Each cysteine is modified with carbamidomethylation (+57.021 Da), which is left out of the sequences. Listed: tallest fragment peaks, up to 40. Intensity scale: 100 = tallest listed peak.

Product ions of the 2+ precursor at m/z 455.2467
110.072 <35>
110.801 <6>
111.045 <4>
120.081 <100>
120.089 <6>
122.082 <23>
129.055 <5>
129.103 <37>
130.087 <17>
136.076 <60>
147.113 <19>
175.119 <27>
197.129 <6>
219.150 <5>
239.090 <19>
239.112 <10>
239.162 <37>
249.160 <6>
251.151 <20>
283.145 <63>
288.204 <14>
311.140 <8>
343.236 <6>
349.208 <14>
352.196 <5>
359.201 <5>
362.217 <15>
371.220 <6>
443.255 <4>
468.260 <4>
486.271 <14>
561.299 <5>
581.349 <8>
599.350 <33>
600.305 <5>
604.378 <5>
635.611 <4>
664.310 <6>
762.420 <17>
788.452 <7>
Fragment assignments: immonium H at 110.072, immonium F at 120.081, y1-H2O at 129.103, y1-NH3 at 130.087, immonium Y at 136.076, y1 at 147.113, int LH at 251.151, a2 at 283.145, b2 at 311.140, y3 at 349.208, int LHT at 352.196, y4-H2O at 468.260, y4 at 486.271, y5-H2O at 581.349, y5 at 599.350, y6 at 762.420
Top hit: FYLHTTK (0.99)
Modified residues: none; Theoretical neutral mass: 908.4756 Da; Explained intensity: 66%; Backbone bonds with an ion: 5 of 6; Protein: Metastasis-associated protein MTA1 (MTA1, Q13330); Location: 471-477; Measured neutral mass: 908.479 Da

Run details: The sample under study is from Homo sapiens. Precursors were fragmented using HCD.